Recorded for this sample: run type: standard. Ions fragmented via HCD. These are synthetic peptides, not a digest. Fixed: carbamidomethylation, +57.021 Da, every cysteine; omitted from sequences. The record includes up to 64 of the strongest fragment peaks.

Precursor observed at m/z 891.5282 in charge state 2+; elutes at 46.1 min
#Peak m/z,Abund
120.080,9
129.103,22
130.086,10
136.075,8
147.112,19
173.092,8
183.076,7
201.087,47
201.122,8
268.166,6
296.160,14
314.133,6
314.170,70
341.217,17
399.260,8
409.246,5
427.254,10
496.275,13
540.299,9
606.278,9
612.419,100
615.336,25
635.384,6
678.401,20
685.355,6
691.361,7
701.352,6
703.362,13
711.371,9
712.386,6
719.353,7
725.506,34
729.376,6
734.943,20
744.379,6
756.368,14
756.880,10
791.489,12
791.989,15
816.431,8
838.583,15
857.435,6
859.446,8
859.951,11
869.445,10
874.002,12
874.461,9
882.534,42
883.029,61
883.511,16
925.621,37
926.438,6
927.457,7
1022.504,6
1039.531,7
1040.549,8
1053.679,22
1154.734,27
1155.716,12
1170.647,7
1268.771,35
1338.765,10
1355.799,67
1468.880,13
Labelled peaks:
ion	m/z
y1-18	129.103
y1-17	130.086
y1	147.112
a2	173.092
b2-18	183.076
b2	201.087
internal LS	201.122
b3-18	296.160
b3	314.170
a4	399.260
b4-18	409.246
b4	427.254
b5-18	496.275
y5	612.419
y12^2	678.401
b7-18	711.371
b13^2	712.386
y6	725.506
b7	729.376
y13^2	734.943
y14^2	791.489
y14^2 iso1	791.989
y7	838.583
b8	857.435
prec-18^2	882.534
prec-17^2	883.029
y8	925.621
b9-17	927.457
b10-18	1039.531
y9	1053.679
y10	1154.734
b11	1170.647
y11	1268.771
y12-17	1338.765
y12	1355.799
y13	1468.880
Interpretation: EALLSNTQSLLPRIVK, almost certain, 99%
Cleavages seen: 12 of 15
Measured neutral mass: 1781.042 Da
Order not fixed by the main ion series: E1-A2, P12-R13, I14-V15